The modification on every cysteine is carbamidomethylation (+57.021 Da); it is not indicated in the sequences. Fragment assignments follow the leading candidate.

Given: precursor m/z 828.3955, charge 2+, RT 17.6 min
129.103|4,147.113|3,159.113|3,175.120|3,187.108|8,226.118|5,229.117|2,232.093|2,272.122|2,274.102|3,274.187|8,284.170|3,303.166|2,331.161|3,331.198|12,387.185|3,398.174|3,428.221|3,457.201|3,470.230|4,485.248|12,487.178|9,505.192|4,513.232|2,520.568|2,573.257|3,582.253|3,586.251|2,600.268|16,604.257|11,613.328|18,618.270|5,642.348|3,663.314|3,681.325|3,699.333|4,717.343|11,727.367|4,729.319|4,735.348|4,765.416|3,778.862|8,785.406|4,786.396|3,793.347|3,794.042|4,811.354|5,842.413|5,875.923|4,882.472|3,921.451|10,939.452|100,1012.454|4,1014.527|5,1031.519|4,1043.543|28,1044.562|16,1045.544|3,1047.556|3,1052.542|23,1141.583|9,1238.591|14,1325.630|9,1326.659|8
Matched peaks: 147.113 = y1 +K, 284.170 = y2 +H, 428.221 = y4 +GS, 485.248 = y5 +G, 600.268 = y6 +D, 729.319 = y7 +E, 842.413 = y8 +L, 939.452 = y9 +P, 470.230 = y9++, 1052.542 = y10 +L, 1238.591 = y12 +GE, 1325.630 = y13 +S, 663.314 = y13++, 735.348 = y15++ +GS, 778.862 = y16++ +S, 187.108 = b2 +VS, 331.161 = b4 +GS, 604.257 = b7 +SGE, 717.343 = b8 +L, 129.103 = y1-H2O, 582.253 = y6-H2O, 921.451 = y9-H2O, 226.118 = b3-H2O, 457.201 = b6-H2O, 586.251 = b7-H2O, 699.333 = b8-H2O, 159.113 = a2, 303.166 = a4, 232.093 = int(SGS), 274.102 = int(SGE), 387.185 = int(SGEL)
Sequence: VSGSSGELPLEDGGSHK
Reliability: high, 99%
Modified residues: none; Elemental formula: C68H110N20O28; Calculated monoisotopic mass: 1654.7798 Da; Bond coverage: 13 of 16; Measured neutral mass: 1654.776 Da

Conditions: Biological source: Homo sapiens. Cells lysed in 8 M urea, 50 mM NH4HCO3 and 5 mM IAA; sequential Lys-C/trypsin in-solution digestion; C18 Sep-Pak cleanup; 24 fractions; LC-MS/MS on Q Exactive; Mascot search against Swiss-Prot. Sample details: run type: fraction series; strain: Hep3B; material: cells; health: hepatocellular carcinoma; method: Q Exactive, data-dependent LC-MS/MS; fraction: fraction 18. Fragmentation method: HCD.